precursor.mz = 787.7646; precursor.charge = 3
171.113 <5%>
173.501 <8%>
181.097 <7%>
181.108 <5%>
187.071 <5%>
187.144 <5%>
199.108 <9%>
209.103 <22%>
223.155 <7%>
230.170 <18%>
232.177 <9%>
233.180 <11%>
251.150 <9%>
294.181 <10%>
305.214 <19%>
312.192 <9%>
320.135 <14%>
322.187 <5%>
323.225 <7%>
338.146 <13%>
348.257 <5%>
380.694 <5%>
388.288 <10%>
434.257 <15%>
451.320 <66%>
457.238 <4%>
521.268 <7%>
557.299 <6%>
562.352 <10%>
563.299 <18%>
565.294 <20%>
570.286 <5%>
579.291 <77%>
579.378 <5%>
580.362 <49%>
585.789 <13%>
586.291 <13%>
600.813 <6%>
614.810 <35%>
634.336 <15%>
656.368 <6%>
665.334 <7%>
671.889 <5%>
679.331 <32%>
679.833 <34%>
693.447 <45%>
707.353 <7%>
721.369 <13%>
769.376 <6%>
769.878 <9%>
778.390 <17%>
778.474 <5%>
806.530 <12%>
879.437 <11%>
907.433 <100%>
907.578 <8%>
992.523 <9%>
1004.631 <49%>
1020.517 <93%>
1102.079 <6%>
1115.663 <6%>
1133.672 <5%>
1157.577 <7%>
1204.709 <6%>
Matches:
1. (tmtpro)-EEASGELHAEPTIIEK(tmtpro) (prob. 99%)
Elemental formula: C91[13C]14H171N21[15N]4O35
Mass error: -0.0 ppm
Intensity explained: 83%
Bonds covered: 15 of 15
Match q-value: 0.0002
Neutral mass: 2360.272 Da
Matched peaks: 171.113 [int PT-28]; 181.097 [int PT-18]; 181.108 [int HA-28]; 187.071 [int GE]; 199.108 [int PT]; 209.103 [int HA]; 223.155 [int LH-28]; 251.150 [int LH]; 294.181 [int PTI-18]; 305.214 [intact tag]; 312.192 [int PTI]; 320.135 [int HAE-18]; 322.187 [int LHA]; 338.146 [int HAE]; 434.257 [b1]; 451.320 [y1]; 562.352 [y2-18]; 563.299 [b2]; 570.286 [b8-18^2+]; 579.291 [b8^2+]; 580.362 [y2]; 614.810 [b9^2+]; 634.336 [b3]; 679.331 [b10^2+]; 679.833 [b10^2+ iso1]; 693.447 [y3]; 721.369 [b4]; 769.376 [b12-18^2+]; 769.878 [b12-18^2+ iso1]; 778.390 [b5]; 806.530 [y4]; 879.437 [a6]; 907.433 [b6]; 907.578 [y5]; 992.523 [a7]; 1004.631 [y6]; 1020.517 [b7]; 1115.663 [y7-18]; 1133.672 [y7]; 1157.577 [b8]; 1204.709 [y8]

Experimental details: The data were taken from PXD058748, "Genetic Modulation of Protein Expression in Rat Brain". Derived from Rattus norvegicus. Sample details: material: whole brain. Digestion of the proteins employed trypsin. The fragmentation method was HCD, and the measurements were made on Orbitrap Fusion.